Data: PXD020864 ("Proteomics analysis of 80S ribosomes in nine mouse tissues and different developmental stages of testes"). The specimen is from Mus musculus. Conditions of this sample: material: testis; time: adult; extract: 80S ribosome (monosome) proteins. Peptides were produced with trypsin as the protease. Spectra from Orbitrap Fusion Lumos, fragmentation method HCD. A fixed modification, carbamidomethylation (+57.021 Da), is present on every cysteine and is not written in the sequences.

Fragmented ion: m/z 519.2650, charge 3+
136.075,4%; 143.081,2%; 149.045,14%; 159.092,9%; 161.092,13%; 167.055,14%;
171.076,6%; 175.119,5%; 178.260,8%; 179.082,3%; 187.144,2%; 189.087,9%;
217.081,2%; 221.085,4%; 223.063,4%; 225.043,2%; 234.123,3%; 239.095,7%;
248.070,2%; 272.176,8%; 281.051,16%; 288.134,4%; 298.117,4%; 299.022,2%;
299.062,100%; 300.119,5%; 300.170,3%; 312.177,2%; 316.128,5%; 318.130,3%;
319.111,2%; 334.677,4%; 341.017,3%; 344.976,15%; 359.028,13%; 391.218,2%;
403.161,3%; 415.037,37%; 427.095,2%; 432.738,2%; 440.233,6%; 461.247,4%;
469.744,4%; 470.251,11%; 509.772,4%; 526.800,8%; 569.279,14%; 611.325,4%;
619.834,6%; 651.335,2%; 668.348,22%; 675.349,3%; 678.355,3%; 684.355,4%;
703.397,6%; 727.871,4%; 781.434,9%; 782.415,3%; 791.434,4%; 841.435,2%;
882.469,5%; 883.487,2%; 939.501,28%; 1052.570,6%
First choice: TSEWIGTIVEQHR
Reliability: 65%
Alternative assignments: TSEWIGTLVEQHR, probability 35%
I/L variants: identical fragment masses.
Labelled peaks under the best match:
| m/z | ion |
|---|---|
| 159.09 | imm. W |
| 161.09 | a2 |
| 171.08 | b2-H2O |
| 175.12 | y1 |
| 189.09 | b2 |
| 300.12 | b3-H2O |
| 312.18 | y2 |
| 318.13 | b3 |
| 334.68 | y5 2+ |
| 391.22 | y6 2+ |
| 403.16 | internal-SEW |
| 432.74 | y7-H2O 2+ |
| 440.23 | y3 |
| 461.25 | y8-H2O 2+ |
| 470.25 | y8 2+ |
| 526.80 | y9 2+ |
| 569.28 | y4 |
| 611.33 | y10-NH3 2+ |
| 619.83 | y10 2+ |
| 668.35 | y5 |
| 675.35 | y11-H2O 2+ |
| 684.36 | y11 2+ |
| 727.87 | y12 2+ |
| 781.43 | y6 |
| 882.47 | y7 |
| 939.50 | y8 |
| 1052.57 | y9 |